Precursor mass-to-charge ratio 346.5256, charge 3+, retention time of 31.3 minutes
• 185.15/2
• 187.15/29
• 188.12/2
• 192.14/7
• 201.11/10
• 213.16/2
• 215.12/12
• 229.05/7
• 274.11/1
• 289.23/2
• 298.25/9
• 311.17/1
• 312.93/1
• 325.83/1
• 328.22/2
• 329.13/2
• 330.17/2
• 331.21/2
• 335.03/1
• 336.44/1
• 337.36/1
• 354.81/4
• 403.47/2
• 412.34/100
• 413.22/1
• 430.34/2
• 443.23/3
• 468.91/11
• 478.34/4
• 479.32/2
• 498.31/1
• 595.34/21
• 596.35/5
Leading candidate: TIDIPDVHK
Posterior probability: 99%
Formula: C46H76N12O15; Calculated mass: 1036.5553 Da; Precursor error: -0.3 ppm; Matched intensity: 80%; Order taken from the database: P5-D6, V7-K9
Labelled peaks:
- 412.34: y7^2+
- 187.15: a2
- 595.34: y5
- 215.12: b2
- 468.91: y8^2+
- 298.25: y5^2+
- 192.14: y3^2+
- 596.35: y5 iso1
- 354.81: y6^2+
- 443.23: b4
- 289.23: y5-18^2+

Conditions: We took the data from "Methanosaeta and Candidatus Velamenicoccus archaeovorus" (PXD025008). Experimental condition: run type: fraction series; organism: Methanosaeta and Candidatus Velamenicoccus archaeovorus (enrichment culture); material: cells; medium: methanogenic medium with limonene as carbon source; fraction: gel slice 10. Protease for the digest: trypsin. Spectra were recorded on LTQ Orbitrap Velos using CID fragmentation. Fragment masses are of low resolution, good to about 0.5 m/z.